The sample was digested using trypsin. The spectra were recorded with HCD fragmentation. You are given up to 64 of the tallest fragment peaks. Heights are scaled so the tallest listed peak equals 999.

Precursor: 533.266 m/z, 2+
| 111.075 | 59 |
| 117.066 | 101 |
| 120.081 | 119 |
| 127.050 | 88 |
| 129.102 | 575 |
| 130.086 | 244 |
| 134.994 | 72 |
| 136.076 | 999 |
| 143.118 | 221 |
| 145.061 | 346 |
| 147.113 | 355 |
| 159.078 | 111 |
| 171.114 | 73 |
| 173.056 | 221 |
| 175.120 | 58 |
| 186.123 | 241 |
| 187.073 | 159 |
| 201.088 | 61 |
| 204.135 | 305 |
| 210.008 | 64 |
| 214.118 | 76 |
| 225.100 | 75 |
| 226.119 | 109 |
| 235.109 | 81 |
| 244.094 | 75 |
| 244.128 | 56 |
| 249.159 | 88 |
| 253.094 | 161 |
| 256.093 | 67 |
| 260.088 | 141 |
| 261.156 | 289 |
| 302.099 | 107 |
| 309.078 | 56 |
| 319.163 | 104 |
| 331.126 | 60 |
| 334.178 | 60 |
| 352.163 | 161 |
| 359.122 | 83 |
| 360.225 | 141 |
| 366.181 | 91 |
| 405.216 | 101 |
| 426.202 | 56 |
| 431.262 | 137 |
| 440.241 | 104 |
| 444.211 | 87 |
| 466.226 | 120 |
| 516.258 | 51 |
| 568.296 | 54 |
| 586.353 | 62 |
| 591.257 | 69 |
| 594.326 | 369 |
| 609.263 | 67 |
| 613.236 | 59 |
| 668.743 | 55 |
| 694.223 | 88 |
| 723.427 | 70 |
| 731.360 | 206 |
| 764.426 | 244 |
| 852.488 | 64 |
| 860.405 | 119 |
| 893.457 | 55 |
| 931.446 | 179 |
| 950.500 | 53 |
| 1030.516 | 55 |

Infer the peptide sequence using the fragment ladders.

Neutral precursor mass: 1064.517 Da, from m/z 533.266 at charge 2+.

y-ion series, C-terminus onward, starting at 19.018 (water plus a proton):
y1 147.113: +128.095 = K
y2 261.156: +114.043 = N
y3 360.225: +99.069 = V
y4 431.262: +71.037 = A
y5 594.326: +163.064 = Y
y7 764.426: +170.100 = a gap that may be A + V, or G + L/I (this step gives no order)
y? 950.500: +186.074 = a gap that may be W, or A + D, or E + G (this step gives no order)
Delta (MH+ - last y): 115.02 = maybe D

b series read N-terminus first; origin at a proton (1.007):
b2 173.056: +172.049 = a gap that may be D + G (this step gives no order)
b3 302.099: +129.043 = E
b4 359.122: +57.023 = G

From b 173.056, y 950.500 and the neutral mass: 57.02 = G
From b 359.122, y 594.326 and the neutral mass: 113.08 = L/I

Together the steps give [115.02]GEGLYAVNK, with each open stretch written as its mass. L is written for L/I.

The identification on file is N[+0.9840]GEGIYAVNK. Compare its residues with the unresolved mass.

115.02: N[+0.9840], 115.027 by calculation
Its calculated mass is 1064.514 Da, and the precursor gives 1064.517.

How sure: 99%
Peak identities:
129.102,y1-H2O
130.086,y1-NH3
136.076,imm(Y)
143.118,int(GI-CO)
145.061,a2
147.113,y1
159.078,int(GE-CO)
171.114,int(GI)
173.056,b2
186.123,int(VN-CO)
187.073,int(GE)
214.118,int(VN)
235.109,int(YA)
244.094,int(GEG)
244.128,y2-NH3
261.156,y2
302.099,b3
331.126,a4
334.178,int(GIY)
359.122,b4
360.225,y3
405.216,int(GIYA)
431.262,y4
594.326,y5
764.426,y7
950.500,y9